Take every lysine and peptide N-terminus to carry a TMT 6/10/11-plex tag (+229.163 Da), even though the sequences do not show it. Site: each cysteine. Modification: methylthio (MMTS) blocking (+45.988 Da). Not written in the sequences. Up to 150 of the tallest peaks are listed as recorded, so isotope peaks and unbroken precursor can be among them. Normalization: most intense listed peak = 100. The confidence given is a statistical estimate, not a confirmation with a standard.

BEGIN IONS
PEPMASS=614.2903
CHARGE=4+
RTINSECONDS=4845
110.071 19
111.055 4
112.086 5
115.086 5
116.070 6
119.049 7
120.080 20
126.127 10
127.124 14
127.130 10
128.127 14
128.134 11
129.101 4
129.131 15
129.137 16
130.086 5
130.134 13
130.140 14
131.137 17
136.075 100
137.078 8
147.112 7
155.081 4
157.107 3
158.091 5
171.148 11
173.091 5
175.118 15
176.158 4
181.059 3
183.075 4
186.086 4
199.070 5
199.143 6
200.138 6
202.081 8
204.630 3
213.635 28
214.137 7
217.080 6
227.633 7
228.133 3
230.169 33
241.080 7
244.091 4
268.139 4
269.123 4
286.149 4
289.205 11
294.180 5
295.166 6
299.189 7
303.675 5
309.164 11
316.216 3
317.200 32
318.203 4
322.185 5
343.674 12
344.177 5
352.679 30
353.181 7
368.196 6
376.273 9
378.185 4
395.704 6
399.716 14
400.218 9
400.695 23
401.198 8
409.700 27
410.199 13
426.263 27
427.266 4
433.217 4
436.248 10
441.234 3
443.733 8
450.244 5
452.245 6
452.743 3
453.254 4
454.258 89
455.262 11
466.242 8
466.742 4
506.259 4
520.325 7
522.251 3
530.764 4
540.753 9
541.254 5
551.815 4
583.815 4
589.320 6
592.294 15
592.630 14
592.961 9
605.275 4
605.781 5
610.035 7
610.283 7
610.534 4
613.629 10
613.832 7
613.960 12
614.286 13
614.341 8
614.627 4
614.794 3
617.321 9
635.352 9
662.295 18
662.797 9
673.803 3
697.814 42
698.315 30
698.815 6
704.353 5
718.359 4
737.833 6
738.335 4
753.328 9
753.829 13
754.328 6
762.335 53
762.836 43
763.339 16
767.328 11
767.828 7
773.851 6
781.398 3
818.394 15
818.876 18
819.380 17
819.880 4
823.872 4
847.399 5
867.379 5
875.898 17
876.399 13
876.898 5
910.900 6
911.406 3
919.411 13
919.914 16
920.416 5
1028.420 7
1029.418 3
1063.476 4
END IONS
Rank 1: SHYSNIEANESEEERQFR
Conf.: 0.99
PTMs: only the fixed ones | Formula: C100[13C]4H157N30[15N]O38 | Calculated mass: 2453.1410 Da | Precursor error: -3.6 ppm | Intensity explained: 77% | Bonds covered: 15 of 17 | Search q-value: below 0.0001 | Precursor neutral mass: 2453.132 Da | Residues the ladder does not order: S11-E13
Matched peaks:
110.07,Imm-H
112.09,Imm-R-NH3
120.08,Imm-F
126.13,tag reporter
127.12,tag reporter
127.13,tag reporter
128.13,tag reporter
128.13,tag reporter
129.13,tag reporter
129.14,tag reporter
130.13,tag reporter
130.14,tag reporter
131.14,tag reporter
136.08,Imm-Y
137.08,Imm-Y isotope
157.11,y1-H2O
158.09,y1-NH3
175.12,y1
186.09,internal AN
199.07,internal ES-H2O
200.14,internal NI-CO
202.08,internal SN
217.08,internal ES
227.63,b2++
228.13,internal NI
230.17,intact tag
244.09,internal NE
268.14,internal ER-H2O
286.15,internal ER
289.21,a1
303.68,y4++
309.16,b3++
317.20,b1
318.20,b1 isotope
322.19,y2
343.67,b4-H2O++
344.18,b4-H2O++ isotope
352.68,b4++
353.18,b4++ isotope
368.20,y5++
400.70,b5-H2O++
401.20,b5-H2O++ isotope
409.70,b5++
410.20,b5++ isotope
426.26,a2
427.27,a2 isotope
433.22,y3-NH3
436.25,b2-H2O
450.24,y3
454.26,b2
455.26,b2 isotope
466.24,b6++
466.74,b6++ isotope
522.25,b7-NH3++
530.76,b7++
540.75,y8++
541.25,y8++ isotope
589.32,a3
605.28,y9++
605.78,y9++ isotope
610.04,prec-NH3++++
610.28,prec-NH3++++ isotope
610.53,prec-NH3++++ 2nd isotope
614.29,prec++++
617.32,b3
662.30,y10++
662.80,y10++ isotope
697.81,y11++
698.32,y11++ isotope
698.82,y11++ 2nd isotope
704.35,b4
718.36,y5-NH3
753.33,y12-H2O++
753.83,y12-NH3++
754.33,y12-NH3++ isotope
762.34,y12++
762.84,y12++ isotope
763.34,y12++ 2nd isotope
818.39,b5
818.88,y13++
819.38,y13++ isotope
819.88,y13++ 2nd isotope
847.40,y6-NH3
867.38,y14-NH3++
875.90,y14++
876.40,y14++ isotope
876.90,y14++ 2nd isotope
910.90,y15-NH3++
911.41,y15-NH3++ isotope
919.41,y15++
919.91,y15++ isotope
920.42,y15++ 2nd isotope
1063.48,y8-NH3

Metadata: Species listed for the study: Mus musculus and Rattus norvegicus. Cleavage enzyme: trypsin. Source instrument: Q Exactive HF.